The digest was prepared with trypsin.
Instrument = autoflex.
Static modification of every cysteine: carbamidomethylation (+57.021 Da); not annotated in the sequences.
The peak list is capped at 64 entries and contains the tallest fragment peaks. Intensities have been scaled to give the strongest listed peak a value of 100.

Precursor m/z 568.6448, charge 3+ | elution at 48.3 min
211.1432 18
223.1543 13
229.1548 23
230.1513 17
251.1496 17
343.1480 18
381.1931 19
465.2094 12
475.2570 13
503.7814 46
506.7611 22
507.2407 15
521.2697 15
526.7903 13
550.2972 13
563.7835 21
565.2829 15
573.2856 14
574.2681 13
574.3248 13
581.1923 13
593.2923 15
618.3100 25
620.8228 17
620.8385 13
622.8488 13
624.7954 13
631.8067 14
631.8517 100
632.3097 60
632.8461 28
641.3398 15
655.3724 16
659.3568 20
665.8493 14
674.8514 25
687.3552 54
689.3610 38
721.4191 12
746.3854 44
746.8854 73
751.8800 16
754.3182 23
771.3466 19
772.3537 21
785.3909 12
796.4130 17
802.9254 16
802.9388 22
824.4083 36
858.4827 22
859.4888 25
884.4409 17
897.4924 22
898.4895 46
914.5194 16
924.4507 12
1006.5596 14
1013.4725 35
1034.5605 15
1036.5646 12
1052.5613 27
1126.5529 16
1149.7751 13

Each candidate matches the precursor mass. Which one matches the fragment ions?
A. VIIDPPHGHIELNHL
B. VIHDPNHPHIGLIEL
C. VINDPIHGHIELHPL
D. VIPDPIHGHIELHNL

Answer C: VINDPIHGHIELHPL.

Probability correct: 99%
Peak assignments:
- y2-18, 211.1432
- y2, 229.1548
- b5-18, 521.2697
- y9(2+), 526.7903
- y10-18(2+), 574.3248
- y11-18(2+), 622.8488
- y11(2+), 631.8517
- y12(2+), 689.3610
- y6, 721.4191
- y13(2+), 746.3854
- y13(2+) M+1, 746.8854
- y14(2+), 802.9254
- y7, 858.4827
- y8-18, 897.4924
- y9-18, 1034.5605
- y9, 1052.5613